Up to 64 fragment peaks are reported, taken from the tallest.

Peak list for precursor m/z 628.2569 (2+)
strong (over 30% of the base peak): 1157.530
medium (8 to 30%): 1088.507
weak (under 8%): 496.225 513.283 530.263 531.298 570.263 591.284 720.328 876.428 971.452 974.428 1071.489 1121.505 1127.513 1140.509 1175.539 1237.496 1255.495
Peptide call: S(+79.97)PDREASGSGGR [90%]
PTMs: phosphorylation on S1 | Formula: C44H75N18O23P | Calculated monoisotopic mass: 1254.4990 Da | Precursor error: +0.2 ppm | Intensity explained: 23% | Bonds covered: 4 of 11 | From protein: NF-kappa-B-activating protein (NKAP, Q8N5F7) | Protein's organism: Homo sapiens | Precursor neutral mass: 1254.499 Da | Residues whose order the peaks leave open: P2-D3, A6-R12
Explained peaks: y7 at 591.284; y8 at 720.328; y9 at 876.428; y10-NH3 at 974.428; y11-NH3 at 1071.489; y11 at 1088.507

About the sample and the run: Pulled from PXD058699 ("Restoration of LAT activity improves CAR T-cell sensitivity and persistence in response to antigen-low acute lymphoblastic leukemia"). Species sampled: Homo sapiens. Digestion protease: trypsin. Measurements were performed with Q Exactive HF-X as the instrument. Processing: isotope clusters collapsed and converted to charge 1; other peaks left as measured.